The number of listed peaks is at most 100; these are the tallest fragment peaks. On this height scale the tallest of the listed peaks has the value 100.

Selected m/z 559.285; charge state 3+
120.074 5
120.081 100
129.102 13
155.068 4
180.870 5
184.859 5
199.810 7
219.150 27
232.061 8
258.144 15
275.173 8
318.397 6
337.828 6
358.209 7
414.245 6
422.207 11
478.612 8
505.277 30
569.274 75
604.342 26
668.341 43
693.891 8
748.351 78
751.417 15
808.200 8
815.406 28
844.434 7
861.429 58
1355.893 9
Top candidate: KEFLDDLFVFM(+15.99)QK
Posterior probability: 0.99
Alternatives: none
Backbone bonds with an ion: 7 of 12
Protein: AT-rich interactive domain-containing protein 3B (ARID3B, Q8IVW6)
Protein positions: 219-231
Species: Homo sapiens
Precursor neutral mass: 1674.833 Da
Annotation:
275.17  y2 +QK
422.21  y3 +M(+15.99)
569.27  y4 +F
668.34  y5 +V
815.41  y6 +F
258.14  b2 +KE
748.35  b6
861.43  b7 +L
129.10  y1-H2O
358.21  y3-CH4SO
505.28  y4-CH4SO
604.34  y5-CH4SO
751.42  y6-CH4SO
120.08  imm F

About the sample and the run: Sample origin: Homo sapiens. Proteins were cut into peptides with trypsin. Fragmentation = HCD.